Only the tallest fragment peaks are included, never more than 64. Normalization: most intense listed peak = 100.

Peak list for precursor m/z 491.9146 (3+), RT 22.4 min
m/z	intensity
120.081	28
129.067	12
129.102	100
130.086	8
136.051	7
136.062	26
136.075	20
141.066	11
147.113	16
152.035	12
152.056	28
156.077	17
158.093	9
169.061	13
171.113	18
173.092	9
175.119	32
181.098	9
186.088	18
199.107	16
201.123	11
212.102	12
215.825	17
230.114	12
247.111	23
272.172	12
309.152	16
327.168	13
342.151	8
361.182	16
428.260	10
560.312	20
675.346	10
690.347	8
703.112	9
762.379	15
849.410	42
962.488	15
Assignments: 158.093 a2, 169.061 b2-NH3, 175.119 y1, 181.098 y3++, 186.088 b2, 327.168 int QPT, 361.182 y3, 560.312 y5, 675.346 y6, 762.379 y7, 849.410 y8, 962.488 y9
Candidates:
1) GQPTQLSSDAKGER	99%
Calculated mass: 1472.7219 Da | Error: +0.0 ppm | Intensity explained: 31% | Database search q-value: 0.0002 | Observed mass: 1472.722 Da | Stretches of unproven order: G1-Q2, P3-Q5, A10-K11, G12-E13

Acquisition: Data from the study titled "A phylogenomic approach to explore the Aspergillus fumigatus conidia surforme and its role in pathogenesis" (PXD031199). Experimental condition: material: conidial surface peptides (trypsin shaving); medium: potato dextrose agar. Proteins were digested with trypsin. These spectra were measured on Q Exactive HF.